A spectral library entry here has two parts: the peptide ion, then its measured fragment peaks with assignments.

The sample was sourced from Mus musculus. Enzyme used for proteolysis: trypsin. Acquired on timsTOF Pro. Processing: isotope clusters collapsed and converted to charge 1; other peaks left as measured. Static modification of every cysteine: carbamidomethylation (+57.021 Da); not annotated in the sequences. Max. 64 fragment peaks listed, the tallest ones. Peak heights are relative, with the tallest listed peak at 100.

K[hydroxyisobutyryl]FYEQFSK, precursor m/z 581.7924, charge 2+
348.1552, 2
349.1869, 1
361.1872, 3
362.2025, 4 "b2"
364.2295, 2
373.2097, 2
377.1823, 1
382.2126, 3
403.2158, 2
404.2019, 5
427.1824, 2
472.2138, 2
499.7449, 2
525.2764, 4 "b3"
526.3038, 2
530.2571, 4
538.7988, 4
573.2484, 3
573.2871, 8 "parent-NH3++"
590.2637, 2
620.3040, 5 "y5-H2O"
638.3167, 5 "y5"
643.3889, 4
649.3621, 1
653.3259, 2
668.3640, 2
674.3737, 2
688.3167, 3
707.3329, 3
738.4474, 2
748.3585, 2
751.4062, 2
760.3935, 5
782.3602, 9 "b5"
785.3542, 3
790.4517, 10
801.3688, 35 "y6"
810.3561, 2
845.9415, 1
873.5195, 1
902.4242, 2
903.4993, 1
920.4578, 2
929.4433, 6 "b6"
939.4654, 2
947.5526, 2
948.4540, 6 "y7"
949.4423, 4
974.5331, 5
975.5101, 2
1162.5778, 100 "parent"
1164.6583, 4
Confidence: probable

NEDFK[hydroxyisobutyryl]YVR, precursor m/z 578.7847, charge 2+
198.0879, 4
233.1657, 3
260.1129, 2
274.1891, 3 "y2"
276.1324, 10
282.0726, 3
305.1793, 2
312.8437, 3
313.1966, 3
334.1621, 4
345.1574, 2
359.1201, 5 "b3"
364.1671, 7
438.2490, 3
438.7220, 3
446.7201, 2
448.2372, 3 "y6-H2O++"
474.2424, 3
486.7915, 2
495.7641, 2
496.2084, 4
526.7546, 5
547.2732, 2
553.7515, 2
556.2206, 3
558.2751, 8
564.4729, 4
570.7721, 7
644.2646, 2
644.3450, 2
651.3807, 13 "y4"
656.2993, 3
662.3710, 3
709.3371, 5
710.3394, 8
711.2964, 3
713.3940, 5
715.3969, 4
720.3196, 7 "b5"
722.3640, 2
751.3412, 3
780.4372, 3
781.1229, 3
783.2527, 2
798.4478, 38 "y5"
802.8832, 2
804.4184, 2
823.4175, 3
879.4434, 7
880.4471, 42
913.4766, 36 "y6"
914.4808, 51
954.4694, 2
982.4482, 4 "b7"
992.4699, 4
1008.4978, 8
1025.5048, 4
1042.5183, 3 "y7"
1052.5032, 30
1121.5420, 31
1138.5555, 25
1155.5704, 100
1158.5712, 28
1158.6350, 6
Confidence: probable